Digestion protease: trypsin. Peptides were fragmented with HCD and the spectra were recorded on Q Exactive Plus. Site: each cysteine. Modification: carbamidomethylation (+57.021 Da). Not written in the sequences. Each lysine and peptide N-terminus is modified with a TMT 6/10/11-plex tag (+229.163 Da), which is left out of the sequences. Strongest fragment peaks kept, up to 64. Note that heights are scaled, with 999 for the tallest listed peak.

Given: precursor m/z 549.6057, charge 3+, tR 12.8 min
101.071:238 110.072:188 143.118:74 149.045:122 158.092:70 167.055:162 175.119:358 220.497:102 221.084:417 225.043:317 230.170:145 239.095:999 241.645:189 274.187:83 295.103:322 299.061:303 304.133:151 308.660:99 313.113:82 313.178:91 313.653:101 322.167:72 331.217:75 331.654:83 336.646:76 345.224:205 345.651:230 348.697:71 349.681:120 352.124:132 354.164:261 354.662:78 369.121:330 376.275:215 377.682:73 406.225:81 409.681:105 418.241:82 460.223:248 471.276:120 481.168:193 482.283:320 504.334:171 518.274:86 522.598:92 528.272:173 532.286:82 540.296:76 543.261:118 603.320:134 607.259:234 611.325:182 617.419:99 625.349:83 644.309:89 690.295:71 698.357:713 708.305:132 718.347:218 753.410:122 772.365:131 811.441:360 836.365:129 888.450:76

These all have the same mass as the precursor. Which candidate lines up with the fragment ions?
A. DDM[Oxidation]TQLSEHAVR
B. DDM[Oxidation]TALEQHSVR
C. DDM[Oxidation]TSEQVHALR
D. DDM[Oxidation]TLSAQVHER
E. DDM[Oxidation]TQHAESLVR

The peptide is DDM[Oxidation]TQLSEHAVR (A). b and y ions matched in the spectrum: 14 for A, 5 for B, 4 for C, 5 for D and 8 for E.

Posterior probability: 99%
Fragment annotation:
y1: 175.119
y2: 274.187
y3: 345.224
y4: 482.283
y4++: 241.645
y5: 611.325
y6: 698.357
y6++: 349.681
y7: 811.441
y7++: 406.225
b2: 460.223
b3: 607.259
b4: 708.305
b5: 836.365
y1-NH3: 158.092
b3-CH4SO: 543.261
b4-CH4SO: 644.309
b4-H2O: 690.295
b5-CH4SO: 772.365
precursor-CH4SO+++: 528.272
imm. Q: 101.071
imm. H: 110.072
whole tag: 230.170